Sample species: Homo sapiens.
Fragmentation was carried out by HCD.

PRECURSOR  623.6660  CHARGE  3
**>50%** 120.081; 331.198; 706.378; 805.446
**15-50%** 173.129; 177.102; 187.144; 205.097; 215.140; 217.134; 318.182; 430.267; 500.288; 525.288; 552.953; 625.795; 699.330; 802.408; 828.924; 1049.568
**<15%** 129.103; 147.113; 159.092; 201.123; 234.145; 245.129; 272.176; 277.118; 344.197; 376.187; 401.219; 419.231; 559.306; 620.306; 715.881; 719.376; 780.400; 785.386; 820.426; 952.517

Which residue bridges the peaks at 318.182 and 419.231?
The spacing comes out at 101.049. That corresponds to threonine (T), residue mass 101.048.

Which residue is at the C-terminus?
That is lysine (K).

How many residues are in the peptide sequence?
A total of 17 residues.

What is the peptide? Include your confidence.
GFLTVSTNPFVFEVPSK (near certain, 99%)

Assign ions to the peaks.
120.081 [immonium F]; 129.103 [y1-H2O]; 147.113 [y1]; 173.129 [int. TV-CO]; 177.102 [a2]; 187.144 [int. LT-CO]; 201.123 [int. TV]; 205.097 [b2]; 215.140 [int. LT]; 217.134 [int. PF-CO]; 234.145 [y2]; 245.129 [int. PF]; 277.118 [int. FE]; 318.182 [b3]; 331.198 [y3]; 344.197 [int. PFV]; 376.187 [int. VFE]; 401.219 [b4-H2O]; 419.231 [b4]; 430.267 [y4]; 500.288 [b5-H2O]; 525.288 [y9²⁺]; 559.306 [y5]; 620.306 [int. PFVFE]; 706.378 [b7]; 719.376 [int. PFVFEV]; 802.408 [b8-H2O]; 805.446 [y7]; 820.426 [b8]; 952.517 [y8]; 1049.568 [y9]

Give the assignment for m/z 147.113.
That's y1 at m/z 147.113, in other words the last residue (K), charge 1+.

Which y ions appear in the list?
y1, y2, y3, y4, y5, y7, y8 and y9.

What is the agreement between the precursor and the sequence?
Taking 623.6646 as the calculated m/z, the error equals +2.2 ppm.

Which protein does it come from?
4-galactosyl-N-acetylglucosaminide 3-alpha-L-fucosyltransferase 9 (FUT9, Q9Y231), residues 169 to 185.